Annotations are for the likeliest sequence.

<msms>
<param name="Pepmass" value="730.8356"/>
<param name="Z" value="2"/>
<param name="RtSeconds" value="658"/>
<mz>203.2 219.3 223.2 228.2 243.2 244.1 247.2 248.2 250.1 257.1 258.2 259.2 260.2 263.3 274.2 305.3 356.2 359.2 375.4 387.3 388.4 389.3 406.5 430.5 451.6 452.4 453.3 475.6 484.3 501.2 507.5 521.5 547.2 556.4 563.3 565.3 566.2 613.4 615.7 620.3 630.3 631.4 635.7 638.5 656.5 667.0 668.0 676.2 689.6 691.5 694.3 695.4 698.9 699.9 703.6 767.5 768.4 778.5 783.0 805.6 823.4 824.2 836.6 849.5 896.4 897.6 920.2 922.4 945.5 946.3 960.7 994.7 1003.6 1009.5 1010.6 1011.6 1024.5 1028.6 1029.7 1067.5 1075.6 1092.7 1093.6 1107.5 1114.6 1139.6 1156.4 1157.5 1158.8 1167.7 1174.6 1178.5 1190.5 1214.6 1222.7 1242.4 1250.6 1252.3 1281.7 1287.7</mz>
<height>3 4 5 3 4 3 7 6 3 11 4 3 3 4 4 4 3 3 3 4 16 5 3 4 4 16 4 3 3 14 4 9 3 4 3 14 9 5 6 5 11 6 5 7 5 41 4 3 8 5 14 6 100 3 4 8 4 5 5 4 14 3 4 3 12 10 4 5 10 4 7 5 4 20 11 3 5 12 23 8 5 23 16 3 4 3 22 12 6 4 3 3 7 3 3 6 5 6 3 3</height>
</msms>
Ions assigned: 452.4 b1+, 453.3 b1+ 13C, 521.5 b2-H2O+, 547.2 y4-H2O+, 565.3 y4+, 638.5 b3+, 694.3 y5+, 695.4 y5+ 13C, 767.5 b4+, 768.4 b4+ 13C, 823.4 y6+, 896.4 b5+, 922.4 y7+, 1009.5 y8+, 1010.6 y8+ 13C, 1024.5 b6+
Likeliest peptide: [iTRAQ8plex]-M[Oxidation]SVEEQM[Oxidation]DR
Assignment confidence: 0.90
Theoretical neutral mass: 1459.6590 Da
Explained intensity: 20%
Backbone bonds with an ion: 6 of 8
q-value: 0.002
Precursor neutral mass: 1459.657 Da
Residues whose order the peaks leave open: M7-R9

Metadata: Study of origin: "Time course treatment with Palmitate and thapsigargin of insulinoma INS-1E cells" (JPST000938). Origin (species): Rattus rattus. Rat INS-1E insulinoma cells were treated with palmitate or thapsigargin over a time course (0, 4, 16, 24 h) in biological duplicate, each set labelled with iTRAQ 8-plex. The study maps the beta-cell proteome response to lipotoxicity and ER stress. Experimental condition: material: INS-1E insulinoma cells; strain: INS-1E. Cleaved with trypsin. The spectra come from LTQ Orbitrap Velos, and fragmentation was by CID. The fragment scans are low resolution (about ±0.5 m/z).